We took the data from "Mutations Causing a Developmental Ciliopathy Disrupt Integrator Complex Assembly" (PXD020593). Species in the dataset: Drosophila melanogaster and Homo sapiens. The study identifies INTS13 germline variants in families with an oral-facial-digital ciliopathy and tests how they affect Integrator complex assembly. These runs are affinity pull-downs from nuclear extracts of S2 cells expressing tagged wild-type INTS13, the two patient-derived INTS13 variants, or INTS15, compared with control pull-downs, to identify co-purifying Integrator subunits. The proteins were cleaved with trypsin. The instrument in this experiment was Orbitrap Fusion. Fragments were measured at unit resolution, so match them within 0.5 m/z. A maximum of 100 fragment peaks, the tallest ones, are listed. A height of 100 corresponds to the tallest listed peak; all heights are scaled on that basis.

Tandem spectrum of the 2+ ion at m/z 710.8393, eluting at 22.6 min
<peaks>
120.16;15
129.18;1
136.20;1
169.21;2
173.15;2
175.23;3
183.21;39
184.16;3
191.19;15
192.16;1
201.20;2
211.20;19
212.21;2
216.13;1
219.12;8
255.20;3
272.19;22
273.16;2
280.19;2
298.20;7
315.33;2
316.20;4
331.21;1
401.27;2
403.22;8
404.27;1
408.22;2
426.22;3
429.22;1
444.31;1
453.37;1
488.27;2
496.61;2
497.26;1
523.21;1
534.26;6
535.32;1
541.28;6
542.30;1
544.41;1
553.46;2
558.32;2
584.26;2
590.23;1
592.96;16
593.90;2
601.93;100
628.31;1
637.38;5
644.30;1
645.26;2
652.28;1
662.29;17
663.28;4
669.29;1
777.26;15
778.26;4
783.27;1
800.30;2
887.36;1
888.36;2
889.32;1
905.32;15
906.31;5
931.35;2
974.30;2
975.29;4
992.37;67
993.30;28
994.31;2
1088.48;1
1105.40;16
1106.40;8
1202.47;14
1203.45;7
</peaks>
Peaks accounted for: {"601.93": "y10^2+", "992.37": "y8", "993.30": "y8 M+1", "272.19": "y2", "662.29": "y5", "592.96": "y10-H2O^2+", "1105.40": "y9", "905.32": "y7", "777.26": "y6", "191.19": "a2", "1202.47": "y10", "403.22": "y3", "219.12": "b2", "1106.40": "y9 M+1", "298.20": "b3-H2O", "1203.45": "y10 M+1", "534.26": "y4", "637.38": "y11^2+", "906.31": "y7 M+1", "663.28": "y5 M+1", "316.20": "b3", "778.26": "y6 M+1", "975.29": "y8-NH3", "175.23": "y1", "255.20": "y2-NH3", "974.30": "y8-H2O", "888.36": "y7-NH3", "645.26": "y5-NH3", "404.27": "y3 M+1", "535.32": "y4 M+1", "889.32": "y7-NH3 M+1"}
Call: FAPLSQDQMMPR (0.99)
Modifications: none | Elemental formula: C61H97N17O18S2 | Calculated mass: 1419.6639 Da | Precursor error: +0.1 ppm | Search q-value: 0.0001 | From protein: Activator 1 subunit 5 (RfC3, Q9VKW3) | Protein's organism: Drosophila melanogaster | Neutral mass: 1419.664 Da | Order taken from the database: none